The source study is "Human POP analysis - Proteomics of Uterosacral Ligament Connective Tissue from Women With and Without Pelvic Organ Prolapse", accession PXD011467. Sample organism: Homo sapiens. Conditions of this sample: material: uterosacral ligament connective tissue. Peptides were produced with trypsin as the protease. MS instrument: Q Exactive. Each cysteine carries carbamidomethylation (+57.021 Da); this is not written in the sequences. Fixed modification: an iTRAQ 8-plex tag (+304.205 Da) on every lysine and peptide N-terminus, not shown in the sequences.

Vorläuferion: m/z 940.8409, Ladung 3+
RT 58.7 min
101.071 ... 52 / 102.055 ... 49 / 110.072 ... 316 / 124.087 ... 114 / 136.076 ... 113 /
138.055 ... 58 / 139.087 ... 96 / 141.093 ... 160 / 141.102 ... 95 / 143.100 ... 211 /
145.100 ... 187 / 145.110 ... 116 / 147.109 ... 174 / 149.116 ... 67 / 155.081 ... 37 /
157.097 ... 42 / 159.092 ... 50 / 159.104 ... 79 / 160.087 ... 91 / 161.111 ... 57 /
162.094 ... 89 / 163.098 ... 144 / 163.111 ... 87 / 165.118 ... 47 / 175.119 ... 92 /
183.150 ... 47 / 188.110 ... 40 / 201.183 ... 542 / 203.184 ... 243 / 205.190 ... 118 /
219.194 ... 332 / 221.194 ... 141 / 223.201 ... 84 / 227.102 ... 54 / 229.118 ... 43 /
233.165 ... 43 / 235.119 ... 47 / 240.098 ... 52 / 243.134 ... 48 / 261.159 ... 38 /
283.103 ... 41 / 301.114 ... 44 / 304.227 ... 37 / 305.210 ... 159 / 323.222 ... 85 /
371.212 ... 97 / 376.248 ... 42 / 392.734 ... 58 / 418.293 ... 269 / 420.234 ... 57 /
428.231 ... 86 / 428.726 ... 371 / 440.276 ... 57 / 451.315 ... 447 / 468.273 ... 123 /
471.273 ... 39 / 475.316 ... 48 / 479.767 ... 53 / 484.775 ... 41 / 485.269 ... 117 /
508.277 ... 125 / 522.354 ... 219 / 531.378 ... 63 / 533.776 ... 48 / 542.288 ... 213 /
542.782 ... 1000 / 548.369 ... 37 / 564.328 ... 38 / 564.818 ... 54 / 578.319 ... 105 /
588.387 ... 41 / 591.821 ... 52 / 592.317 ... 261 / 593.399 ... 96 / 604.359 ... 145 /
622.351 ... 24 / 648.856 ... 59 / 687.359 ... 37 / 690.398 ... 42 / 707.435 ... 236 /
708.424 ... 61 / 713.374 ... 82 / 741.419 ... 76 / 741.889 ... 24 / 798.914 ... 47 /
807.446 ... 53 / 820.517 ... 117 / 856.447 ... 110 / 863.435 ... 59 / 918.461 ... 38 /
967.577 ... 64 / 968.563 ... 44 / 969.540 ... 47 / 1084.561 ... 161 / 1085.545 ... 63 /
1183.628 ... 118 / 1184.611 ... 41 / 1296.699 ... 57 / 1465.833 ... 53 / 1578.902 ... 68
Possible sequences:
  LGEHN[+0.9840]IDVLEGNEQFINAAK: very strong
Modified residues: deamidation on N5 | Calculated mass: 2819.4915 Da | Mass error: +3.3 ppm | Matched intensity: 48% | Backbone bonds with an ion: 19 of 19
Fragment assignments: y1 451.32; y2 522.35; y3 593.40; y4 707.44; y5 820.52; y6 967.58; b1 418.29; b2 475.32; b3 604.36; b4 741.42; b4(2+) 371.21; b5 856.45; b5(2+) 428.73; b6 969.54; b6(2+) 485.27; b7 1084.56; b7(2+) 542.78; b8 1183.63; b8(2+) 592.32; b9 1296.70; b9(2+) 648.86; b10(2+) 713.37; b11(2+) 741.89; b12(2+) 798.91; b13(2+) 863.44; y4-NH3 690.40; b7-H2O(2+) 533.78; b14-H2O(2+) 918.46; internal-N[+0.9840]I 229.12; internal-FI-CO 233.17; internal-LE 243.13; internal-FI 261.16; internal-EGN-H2O 283.10; internal-EGN 301.11; imm(Q) 101.07; imm(E) 102.06; imm(H) 110.07; intact tag 305.21